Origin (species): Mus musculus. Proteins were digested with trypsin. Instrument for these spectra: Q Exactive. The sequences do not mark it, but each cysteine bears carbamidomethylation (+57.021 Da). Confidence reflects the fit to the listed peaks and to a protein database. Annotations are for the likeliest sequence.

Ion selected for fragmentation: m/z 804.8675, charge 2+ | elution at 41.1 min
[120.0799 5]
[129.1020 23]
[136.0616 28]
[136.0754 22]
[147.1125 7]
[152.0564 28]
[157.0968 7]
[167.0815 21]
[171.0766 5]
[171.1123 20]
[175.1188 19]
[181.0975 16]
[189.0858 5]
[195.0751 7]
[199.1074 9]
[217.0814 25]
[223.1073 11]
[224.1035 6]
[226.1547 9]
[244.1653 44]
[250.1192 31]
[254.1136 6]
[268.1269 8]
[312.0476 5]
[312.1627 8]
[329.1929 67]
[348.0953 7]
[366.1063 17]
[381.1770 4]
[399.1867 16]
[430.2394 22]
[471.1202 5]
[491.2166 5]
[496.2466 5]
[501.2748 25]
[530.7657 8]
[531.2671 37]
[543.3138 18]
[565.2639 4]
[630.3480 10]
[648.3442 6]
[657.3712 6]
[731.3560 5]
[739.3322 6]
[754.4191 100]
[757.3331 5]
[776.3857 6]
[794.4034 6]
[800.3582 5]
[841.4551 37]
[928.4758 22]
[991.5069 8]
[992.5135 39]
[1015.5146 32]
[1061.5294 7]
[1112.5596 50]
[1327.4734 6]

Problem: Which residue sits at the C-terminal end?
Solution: Arginine, R.

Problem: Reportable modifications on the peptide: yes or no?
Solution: Yes, namely phosphorylation on S4.

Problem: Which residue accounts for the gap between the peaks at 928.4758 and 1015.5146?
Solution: The two peaks differ by 87.0388; this matches serine (S), residue mass 87.0320.

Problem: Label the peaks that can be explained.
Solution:
129.10,int. GV-28
157.10,int. GV
171.11,int. VA
175.12,y1
181.10,int. TP-18
189.09,a2
199.11,int. TP
217.08,b2
312.16,y3-17
329.19,y3
399.19,b4-98
430.24,y4
501.27,y5
657.37,y7
754.42,y8
757.33,b8-98
841.46,y9
928.48,y10
1015.51,y11
1112.56,y12

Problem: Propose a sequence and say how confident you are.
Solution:
#1 TDLS(ph)PSSSPGVATPGR - 99%

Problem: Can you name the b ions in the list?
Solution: b2.

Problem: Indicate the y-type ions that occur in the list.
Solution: y1, y3, y4, y5, y7, y8, y9, y10, y11 and y12.

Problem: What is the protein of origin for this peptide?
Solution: Microtubule organization protein AKNA (Akna, Q80VW7), residues 517 to 532.

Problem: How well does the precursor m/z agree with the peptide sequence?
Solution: The calculated value is m/z 804.8669, and the resulting error is +0.8 ppm.